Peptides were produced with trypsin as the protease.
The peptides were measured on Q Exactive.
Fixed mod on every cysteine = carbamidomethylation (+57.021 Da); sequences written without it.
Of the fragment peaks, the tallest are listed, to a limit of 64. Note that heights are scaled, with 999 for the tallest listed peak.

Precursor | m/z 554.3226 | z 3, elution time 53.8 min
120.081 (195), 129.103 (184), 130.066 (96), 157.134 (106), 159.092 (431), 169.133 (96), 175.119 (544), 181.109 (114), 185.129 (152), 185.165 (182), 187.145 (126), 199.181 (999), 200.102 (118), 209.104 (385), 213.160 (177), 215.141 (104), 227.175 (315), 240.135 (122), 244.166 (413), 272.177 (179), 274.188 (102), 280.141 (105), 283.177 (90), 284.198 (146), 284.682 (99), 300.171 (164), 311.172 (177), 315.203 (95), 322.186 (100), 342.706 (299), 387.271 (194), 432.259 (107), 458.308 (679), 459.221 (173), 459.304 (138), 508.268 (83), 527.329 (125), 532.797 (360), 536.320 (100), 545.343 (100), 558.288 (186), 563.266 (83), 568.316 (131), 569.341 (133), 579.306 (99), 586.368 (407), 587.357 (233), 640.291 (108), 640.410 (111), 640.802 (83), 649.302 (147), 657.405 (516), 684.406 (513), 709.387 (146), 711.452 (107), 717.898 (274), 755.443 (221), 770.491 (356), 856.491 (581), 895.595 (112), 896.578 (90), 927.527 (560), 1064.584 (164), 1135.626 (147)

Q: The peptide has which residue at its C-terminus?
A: R, arginine.

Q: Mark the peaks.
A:
y1: 175.119
y4: 458.308
y5: 587.357
y6: 684.406
y6 2+: 342.706
y7: 755.443
y8: 856.491
y9: 927.527
y10: 1064.584
y10 2+: 532.797
y11: 1135.626
y11 2+: 568.316
y13 2+: 717.898
b2: 227.175
y5-H2O: 569.341
y13-NH3 2+: 709.387
a2: 199.181
internal-LA-CO: 157.134
internal-AH-CO: 181.109
internal-LA: 185.129
internal-AH: 209.104
internal-LW-CO: 272.177
internal-AHA: 280.141
internal-GLL: 284.198
internal-LW: 300.171
internal-LAH: 322.186
internal-WLAH: 508.268
immonium W: 159.092

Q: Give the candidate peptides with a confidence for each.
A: LLWLAHATAPEGLLR
Confidence in the match: 99%
Other contenders: nothing close

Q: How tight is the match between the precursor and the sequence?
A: theoretical_mz=554.3226; error=-0.1 ppm.

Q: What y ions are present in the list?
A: y1, y4, y5, y6, y7, y8, y9, y10, y11 and y13.

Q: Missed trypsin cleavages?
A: None present.